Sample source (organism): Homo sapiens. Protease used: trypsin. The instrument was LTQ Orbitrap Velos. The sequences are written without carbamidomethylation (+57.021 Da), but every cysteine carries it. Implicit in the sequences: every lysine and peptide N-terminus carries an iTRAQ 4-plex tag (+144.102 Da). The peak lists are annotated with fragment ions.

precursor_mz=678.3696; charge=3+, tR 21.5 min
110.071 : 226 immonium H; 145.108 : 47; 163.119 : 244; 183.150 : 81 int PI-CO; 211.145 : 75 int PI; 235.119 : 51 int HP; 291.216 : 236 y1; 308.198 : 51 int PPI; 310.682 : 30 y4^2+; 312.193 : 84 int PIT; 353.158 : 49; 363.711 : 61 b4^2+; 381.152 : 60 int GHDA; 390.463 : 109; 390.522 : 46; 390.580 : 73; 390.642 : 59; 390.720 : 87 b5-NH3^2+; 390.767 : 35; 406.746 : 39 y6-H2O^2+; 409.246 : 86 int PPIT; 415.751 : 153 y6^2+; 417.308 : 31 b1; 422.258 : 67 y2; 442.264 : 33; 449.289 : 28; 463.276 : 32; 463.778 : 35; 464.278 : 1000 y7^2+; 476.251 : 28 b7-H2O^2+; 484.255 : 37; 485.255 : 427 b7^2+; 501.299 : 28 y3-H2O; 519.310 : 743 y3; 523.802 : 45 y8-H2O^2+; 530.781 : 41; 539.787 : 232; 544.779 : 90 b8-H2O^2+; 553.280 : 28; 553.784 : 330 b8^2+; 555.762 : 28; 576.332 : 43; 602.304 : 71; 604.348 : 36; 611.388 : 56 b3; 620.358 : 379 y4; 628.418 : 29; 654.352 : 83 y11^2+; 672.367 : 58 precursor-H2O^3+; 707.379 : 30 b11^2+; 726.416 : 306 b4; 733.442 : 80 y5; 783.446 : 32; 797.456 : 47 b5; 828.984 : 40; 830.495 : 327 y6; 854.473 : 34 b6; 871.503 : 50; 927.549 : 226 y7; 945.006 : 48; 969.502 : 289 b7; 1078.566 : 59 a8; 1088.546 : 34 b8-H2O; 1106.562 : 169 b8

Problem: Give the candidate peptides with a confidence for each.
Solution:
1. KGHDAGDHPPITPMK: confident, 99%